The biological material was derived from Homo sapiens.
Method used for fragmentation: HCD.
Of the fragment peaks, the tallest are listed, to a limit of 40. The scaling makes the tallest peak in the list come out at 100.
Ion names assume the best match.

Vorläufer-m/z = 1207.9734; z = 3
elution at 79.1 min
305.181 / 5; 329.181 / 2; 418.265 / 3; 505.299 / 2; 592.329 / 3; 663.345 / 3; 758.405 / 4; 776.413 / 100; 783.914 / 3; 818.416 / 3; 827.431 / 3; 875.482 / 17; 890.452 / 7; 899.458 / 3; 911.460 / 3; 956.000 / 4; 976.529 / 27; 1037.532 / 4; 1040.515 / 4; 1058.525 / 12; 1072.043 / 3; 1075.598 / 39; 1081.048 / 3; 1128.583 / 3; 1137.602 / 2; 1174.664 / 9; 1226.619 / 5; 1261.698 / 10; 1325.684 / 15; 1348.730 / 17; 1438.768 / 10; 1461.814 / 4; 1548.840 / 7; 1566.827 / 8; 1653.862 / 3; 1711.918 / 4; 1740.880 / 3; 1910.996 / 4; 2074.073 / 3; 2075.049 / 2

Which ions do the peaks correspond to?
305.181 y3 | 329.181 b4 | 418.265 y4 | 505.299 y5 | 592.329 y6 | 663.345 b14²⁺ | 758.405 y8-H2O | 776.413 y8 | 783.914 b16²⁺ | 827.431 b17²⁺ | 875.482 y9 | 890.452 b19-H2O²⁺ | 899.458 b19²⁺ | 911.460 b10 | 956.000 b20²⁺ | 976.529 y10 | 1037.532 b21²⁺ | 1040.515 b11-H2O | 1058.525 b11 | 1072.043 b22-H2O²⁺ | 1075.598 y11 | 1081.048 b22²⁺ | 1128.583 b23-H2O²⁺ | 1174.664 y12 | 1226.619 b13 | 1261.698 y13 | 1325.684 b14 | 1348.730 y14 | 1438.768 b15 | 1461.814 y15 | 1548.840 y16 | 1566.827 b16 | 1653.862 b17 | 1711.918 y17 | 1740.880 b18 | 1910.996 b20 | 2074.073 b21

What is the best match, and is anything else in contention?
SGALTSGVHTFPAVLQSSGLYSLSSVVTVPSSSLGTK, very strong